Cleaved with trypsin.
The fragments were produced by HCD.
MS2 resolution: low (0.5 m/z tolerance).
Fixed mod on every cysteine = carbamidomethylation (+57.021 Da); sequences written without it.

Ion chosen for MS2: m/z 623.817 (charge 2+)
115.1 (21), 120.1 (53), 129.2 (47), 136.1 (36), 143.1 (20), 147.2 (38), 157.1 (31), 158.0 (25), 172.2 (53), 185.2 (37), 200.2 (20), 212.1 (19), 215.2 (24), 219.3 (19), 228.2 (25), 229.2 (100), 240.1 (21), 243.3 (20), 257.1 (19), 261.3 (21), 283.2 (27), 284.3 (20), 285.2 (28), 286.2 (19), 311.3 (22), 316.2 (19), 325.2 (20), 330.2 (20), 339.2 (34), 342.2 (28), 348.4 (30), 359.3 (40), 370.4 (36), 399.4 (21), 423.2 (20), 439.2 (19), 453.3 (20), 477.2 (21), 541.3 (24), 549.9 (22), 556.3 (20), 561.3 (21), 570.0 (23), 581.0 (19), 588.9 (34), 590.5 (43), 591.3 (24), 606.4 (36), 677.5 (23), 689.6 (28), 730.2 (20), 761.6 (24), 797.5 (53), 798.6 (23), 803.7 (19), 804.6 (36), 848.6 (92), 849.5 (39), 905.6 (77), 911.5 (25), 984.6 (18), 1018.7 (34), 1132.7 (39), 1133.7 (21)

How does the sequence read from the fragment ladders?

The precursor at m/z 623.817, charge 2+, has a neutral mass of 1245.619 Da.

y ladder, starting at 19.018 for water plus a proton, read from the C-terminus:
y1 147.2: +128.2 = K/Q
y(n) 261.3: +114.1 = possibly N, or G + G
y(n) 348.4: +87.1 = S
y(n) 477.2: +128.8 = E
y(n) 590.5: +113.3 = L/I
y(n) 689.6: +99.1 = V
y(n) 804.6: +115.0 = D
y(n) 905.6: +101.0 = T
y(n) 1018.7: +113.1 = L/I
y(n) 1132.7: +114.0 = possibly N, or G + G
The whole peptide (MH+) lies 113.9 above the last y ion, matching N

b ladder from the N-terminus, baseline proton = 1.007:
b2 172.2: +171.2 = a gap that fits G + N (order open)
b3 229.2: +57.0 = G
b4 342.2: +113.0 = L/I

From b 172.2, y 1132.7 and the neutral mass: 57.3 = G

Reading, N- to C-terminus: NGGLTDVLES<114.1>(K/Q) (unresolved stretches are given as masses). L is written for L/I.

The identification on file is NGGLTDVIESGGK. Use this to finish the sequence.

The gap of 114.1 is GG, calculated 114.043.
The whole peptide comes to 1245.620 Da, against 1245.619 measured.

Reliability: secure, 99%
Peak annotations:
m/z 147.2: y1
m/z 261.3: y3
m/z 348.4: y4
m/z 477.2: y5
m/z 590.5: y6
m/z 689.6: y7
m/z 804.6: y8
m/z 905.6: y9
m/z 453.3: y9++
m/z 1018.7: y10
m/z 1132.7: y12
m/z 172.2: b2
m/z 229.2: b3
m/z 342.2: b4
m/z 129.2: y1-H2O
m/z 243.3: y3-H2O
m/z 330.2: y4-H2O
m/z 212.1: b3-NH3
m/z 325.2: b4-NH3
m/z 541.3: b6-NH3
m/z 1133.7: y12 iso1